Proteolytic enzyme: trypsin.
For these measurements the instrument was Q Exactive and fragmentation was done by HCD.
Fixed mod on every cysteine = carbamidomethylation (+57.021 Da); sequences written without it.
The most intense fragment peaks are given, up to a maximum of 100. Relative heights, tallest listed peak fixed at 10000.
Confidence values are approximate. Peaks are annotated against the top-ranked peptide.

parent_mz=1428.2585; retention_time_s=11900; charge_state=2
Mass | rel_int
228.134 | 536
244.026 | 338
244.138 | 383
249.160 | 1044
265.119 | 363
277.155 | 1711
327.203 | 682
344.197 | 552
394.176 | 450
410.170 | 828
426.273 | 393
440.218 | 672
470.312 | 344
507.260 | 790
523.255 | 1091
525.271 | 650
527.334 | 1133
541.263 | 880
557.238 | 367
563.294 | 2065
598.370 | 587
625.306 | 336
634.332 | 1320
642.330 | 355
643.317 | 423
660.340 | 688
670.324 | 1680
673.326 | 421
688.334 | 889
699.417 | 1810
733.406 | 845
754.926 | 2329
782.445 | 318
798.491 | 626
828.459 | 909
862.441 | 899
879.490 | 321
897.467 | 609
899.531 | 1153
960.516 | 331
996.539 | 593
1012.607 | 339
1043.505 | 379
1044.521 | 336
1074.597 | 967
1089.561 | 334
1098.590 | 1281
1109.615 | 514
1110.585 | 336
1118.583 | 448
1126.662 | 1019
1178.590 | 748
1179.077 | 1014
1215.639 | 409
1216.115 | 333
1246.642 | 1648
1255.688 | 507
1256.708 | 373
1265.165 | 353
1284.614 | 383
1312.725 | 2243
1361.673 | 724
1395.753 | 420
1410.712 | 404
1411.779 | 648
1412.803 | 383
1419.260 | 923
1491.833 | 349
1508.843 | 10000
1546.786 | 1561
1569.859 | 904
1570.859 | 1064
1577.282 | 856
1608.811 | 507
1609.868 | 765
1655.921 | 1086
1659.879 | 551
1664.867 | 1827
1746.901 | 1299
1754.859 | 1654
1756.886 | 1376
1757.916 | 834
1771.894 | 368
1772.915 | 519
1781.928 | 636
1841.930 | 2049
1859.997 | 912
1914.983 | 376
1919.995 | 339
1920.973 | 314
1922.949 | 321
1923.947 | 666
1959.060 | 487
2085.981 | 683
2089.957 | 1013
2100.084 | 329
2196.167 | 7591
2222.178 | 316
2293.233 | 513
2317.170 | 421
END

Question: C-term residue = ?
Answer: Arginine (R)

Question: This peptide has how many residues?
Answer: The peptide has 27 residues.

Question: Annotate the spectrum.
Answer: y5 563.294 | y6 +A 634.332 | y7 +V 733.406 | y8 +E 862.441 | y10 +LV 1074.597 | y12 +GD 1246.642 | y13 +D 1361.673 | y15 +GK 1546.786 | y16 +L 1659.879 | y17 +S 1746.901 | y18 +L 1859.997 | y19 +V 1959.060 | y22 +NED 2317.170 | y23²⁺ +L 1215.639 | y24²⁺ +V 1265.165 | b2 +VQ 228.134 | b3 +V 327.203 | b4 +V 426.273 | b7 +LNE 782.445 | b8 +D 897.467 | b9 +V 996.539 | b10 +L 1109.615 | b15 1609.868 | b17 +GD 1781.928 | b21 2222.178 | b22 +A 2293.233 | precursor-H2O²⁺ 1419.260

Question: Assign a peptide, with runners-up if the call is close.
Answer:
1. VQVVLNEDVLSLGKDGDLVEVAPGYAR (confidence 99%)

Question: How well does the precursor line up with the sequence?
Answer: Error in ppm: -1.8 (calculated m/z 1428.2611).